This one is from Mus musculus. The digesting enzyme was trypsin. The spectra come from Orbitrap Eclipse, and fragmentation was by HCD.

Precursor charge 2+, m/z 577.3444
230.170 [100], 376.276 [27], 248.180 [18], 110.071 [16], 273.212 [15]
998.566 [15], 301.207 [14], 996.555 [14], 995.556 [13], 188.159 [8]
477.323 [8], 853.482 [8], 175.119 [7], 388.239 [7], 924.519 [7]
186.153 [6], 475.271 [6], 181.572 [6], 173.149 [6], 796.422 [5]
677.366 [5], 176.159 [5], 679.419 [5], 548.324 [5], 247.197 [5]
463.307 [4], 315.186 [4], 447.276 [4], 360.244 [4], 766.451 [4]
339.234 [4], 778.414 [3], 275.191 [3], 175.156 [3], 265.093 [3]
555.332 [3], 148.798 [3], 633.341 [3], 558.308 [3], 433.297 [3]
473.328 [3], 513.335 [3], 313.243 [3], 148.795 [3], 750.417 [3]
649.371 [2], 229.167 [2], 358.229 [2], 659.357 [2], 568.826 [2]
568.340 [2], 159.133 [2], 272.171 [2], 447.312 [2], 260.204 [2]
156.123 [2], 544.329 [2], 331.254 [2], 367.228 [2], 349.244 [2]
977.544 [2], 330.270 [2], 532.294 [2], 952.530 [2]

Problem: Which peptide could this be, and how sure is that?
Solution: (+229.16)-ASSTTTK(+229.16)
Confidence in the match: 98%

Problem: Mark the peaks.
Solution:
intact tag: 230.170
a1: 273.212
b1: 301.207
a2: 360.244
y1: 376.276
b2: 388.239
a3: 447.276
b3: 475.271
y2: 477.323
b4-H2O: 558.308
precursor-H2O(2+): 568.340
precursor-NH3(2+): 568.826
a5: 649.371
b5-H2O: 659.357
b5: 677.366
y4: 679.419
a6: 750.417
y5: 766.451
b6: 778.414
y6: 853.482

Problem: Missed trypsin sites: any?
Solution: Zero missed sites.

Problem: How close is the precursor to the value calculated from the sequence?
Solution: That is an error of -1.2 ppm, since the calculated m/z is 577.3451.

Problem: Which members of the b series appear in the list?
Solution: b1, b2, b3, b5 and b6.

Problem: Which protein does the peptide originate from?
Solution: U4/U6 small nuclear ribonucleoprotein Prp4 (Prpf4, Q9DAW6), residues 6 to 12.